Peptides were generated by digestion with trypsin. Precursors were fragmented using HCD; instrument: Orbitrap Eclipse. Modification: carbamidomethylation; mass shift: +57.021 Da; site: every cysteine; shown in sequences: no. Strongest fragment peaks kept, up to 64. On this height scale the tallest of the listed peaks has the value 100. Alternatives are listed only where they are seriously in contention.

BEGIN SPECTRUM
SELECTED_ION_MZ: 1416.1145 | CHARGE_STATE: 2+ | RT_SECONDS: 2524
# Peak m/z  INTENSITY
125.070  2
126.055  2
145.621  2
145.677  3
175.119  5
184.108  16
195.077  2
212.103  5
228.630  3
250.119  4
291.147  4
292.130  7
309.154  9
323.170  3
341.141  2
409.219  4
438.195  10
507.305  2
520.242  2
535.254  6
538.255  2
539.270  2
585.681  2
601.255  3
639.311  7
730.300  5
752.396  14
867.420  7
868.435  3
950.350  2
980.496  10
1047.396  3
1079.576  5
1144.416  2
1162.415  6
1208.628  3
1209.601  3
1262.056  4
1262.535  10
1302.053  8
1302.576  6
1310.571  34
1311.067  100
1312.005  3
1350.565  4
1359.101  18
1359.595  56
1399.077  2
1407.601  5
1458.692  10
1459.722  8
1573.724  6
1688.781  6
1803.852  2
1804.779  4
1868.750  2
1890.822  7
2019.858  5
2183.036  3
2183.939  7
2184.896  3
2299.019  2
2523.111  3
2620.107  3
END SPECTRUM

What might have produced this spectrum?
NPPPQDYESDDDSYEVLDLTEYAR 99%

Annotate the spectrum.
175.119 → y1
409.219 → y3
538.255 → y4
639.311 → y5
752.396 → y6
867.420 → y7
980.496 → y8
1079.576 → y9
1208.628 → y10
1458.692 → y12
1573.724 → y13
1688.781 → y14
1890.822 → y16
2019.858 → y17
2523.111 → y21
1262.056 → y21(2+)
2620.107 → y22
1310.571 → y22(2+)
1359.101 → y23(2+)
212.103 → b2
309.154 → b3
520.242 → y4-H2O
1302.053 → y22-NH3(2+)
1350.565 → y23-NH3(2+)
195.077 → b2-NH3
291.147 → b3-H2O
292.130 → b3-NH3
184.108 → a2
1407.601 → precursor-NH3(2+)
323.170 → int(PPQ)
438.195 → int(PPQD)
535.254 → int(PPPQD)
730.300 → int(PPQDYE)
1311.067 → y22(2+) 13C
1359.595 → y23(2+) 13C

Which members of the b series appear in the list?
b2 and b3.

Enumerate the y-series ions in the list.
y1, y3, y4, y5, y6, y7, y8, y9, y10, y12, y13, y14, y16, y17, y21, y22 and y23.